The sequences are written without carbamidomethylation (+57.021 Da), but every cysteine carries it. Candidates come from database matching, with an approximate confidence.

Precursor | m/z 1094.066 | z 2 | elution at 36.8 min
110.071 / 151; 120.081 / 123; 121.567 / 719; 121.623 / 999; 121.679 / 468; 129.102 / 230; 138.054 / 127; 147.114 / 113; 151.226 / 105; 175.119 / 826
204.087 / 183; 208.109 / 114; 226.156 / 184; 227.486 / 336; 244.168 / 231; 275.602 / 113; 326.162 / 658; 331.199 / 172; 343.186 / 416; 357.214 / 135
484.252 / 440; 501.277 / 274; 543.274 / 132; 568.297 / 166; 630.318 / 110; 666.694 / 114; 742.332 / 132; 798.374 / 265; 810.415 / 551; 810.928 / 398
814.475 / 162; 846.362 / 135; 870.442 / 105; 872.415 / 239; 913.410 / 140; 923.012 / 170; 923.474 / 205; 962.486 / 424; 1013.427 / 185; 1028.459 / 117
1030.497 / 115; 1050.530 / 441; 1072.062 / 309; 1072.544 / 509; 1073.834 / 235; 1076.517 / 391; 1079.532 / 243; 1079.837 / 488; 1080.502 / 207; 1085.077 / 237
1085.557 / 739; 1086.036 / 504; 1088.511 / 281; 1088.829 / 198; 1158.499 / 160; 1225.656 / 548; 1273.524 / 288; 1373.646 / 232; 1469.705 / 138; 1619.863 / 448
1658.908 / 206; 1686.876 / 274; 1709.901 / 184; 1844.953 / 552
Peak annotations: y_1 +R = 175.119, y_5 = 501.277, y_8 +LTV = 814.475, y_13 = 1225.656, y_17 = 1619.863, y_17++ = 810.415, y_19 +PQ = 1844.953, b_2 +WR = 343.186, b_4 +PQ = 568.297, b_8 = 962.486, b_13 = 1373.646, b_16 +LTV = 1686.876, y_5-NH3 = 484.252, b_2-NH3 = 326.162, b_14-NH3 = 1469.705, p-H2O++ = 1085.077, p-NH3++ = 1085.557
Ranked matches: {"WRPQPPAEGPAGELTVPGTAR": "90%"}
Modifications: none; Elemental formula: C97H151N29O29; Theoretical neutral mass: 2186.1232 Da; Explained intensity: 38%; Backbone bonds with an ion: 6 of 20; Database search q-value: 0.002; From protein: Tenascin XB (TNXB, A0AAA9RSG2); Protein positions: 1116-1136; Species: Bos taurus; Stretches of unproven order: W1-R2, P3-Q4, P5-E8, G9-E13, L14-V16, P17-A20

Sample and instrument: Sample source (organism): Bos taurus. Sample conditions: strain: Holstein; material: rumen epithelium. Proteolysis: trypsin. Data were collected with HCD fragmentation on Q Exactive HF.